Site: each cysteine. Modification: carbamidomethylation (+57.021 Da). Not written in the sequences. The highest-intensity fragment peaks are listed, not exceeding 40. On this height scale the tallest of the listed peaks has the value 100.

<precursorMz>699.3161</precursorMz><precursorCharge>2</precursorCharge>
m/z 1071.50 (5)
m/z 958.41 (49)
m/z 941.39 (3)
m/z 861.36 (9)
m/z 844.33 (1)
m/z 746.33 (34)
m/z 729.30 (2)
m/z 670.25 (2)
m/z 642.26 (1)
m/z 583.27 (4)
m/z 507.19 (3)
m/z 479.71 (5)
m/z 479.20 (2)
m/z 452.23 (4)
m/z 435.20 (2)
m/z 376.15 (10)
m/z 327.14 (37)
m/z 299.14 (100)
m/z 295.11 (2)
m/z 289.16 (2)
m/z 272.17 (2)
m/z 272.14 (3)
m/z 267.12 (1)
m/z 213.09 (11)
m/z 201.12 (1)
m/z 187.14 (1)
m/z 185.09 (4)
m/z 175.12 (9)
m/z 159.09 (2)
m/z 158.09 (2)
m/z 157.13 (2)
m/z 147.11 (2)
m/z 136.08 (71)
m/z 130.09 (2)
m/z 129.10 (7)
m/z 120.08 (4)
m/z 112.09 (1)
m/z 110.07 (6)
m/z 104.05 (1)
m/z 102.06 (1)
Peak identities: 104.05 is M immonium | 112.09 is R-NH3 immonium | 136.08 is Y immonium | 158.09 is y1-NH3 | 175.12 is y1 | 185.09 is int. PD-CO | 213.09 is int. PD | 267.12 is int. YM-CO | 272.14 is y2-NH3 | 289.16 is y2 | 295.11 is int. YM | 299.14 is a2 | 327.14 is b2 | 376.15 is int. PDY | 435.20 is y3-NH3 | 452.23 is y3 | 479.71 is y7^2 | 507.19 is int. PDYM | 583.27 is y4 | 670.25 is int. PDYMY | 729.30 is y5-NH3 | 746.33 is y5 | 844.33 is y6-NH3 | 861.36 is y6 | 941.39 is y7-NH3 | 958.41 is y7 | 1071.50 is y8
Shortlist:
* YYIPDYMYNR, probability 99%
Theoretical neutral mass: 1396.6122 Da
Precursor mass error: +3.9 ppm
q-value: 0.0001

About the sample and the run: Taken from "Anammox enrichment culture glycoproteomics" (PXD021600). Species in the dataset: Candidatus Kuenenia stuttgartensis and Candidatus Brocadia sapporoensis. Experimental condition: material: enrichment culture biomass. The proteins underwent trypsin digestion. Instrument = Q Exactive; fragmentation = HCD.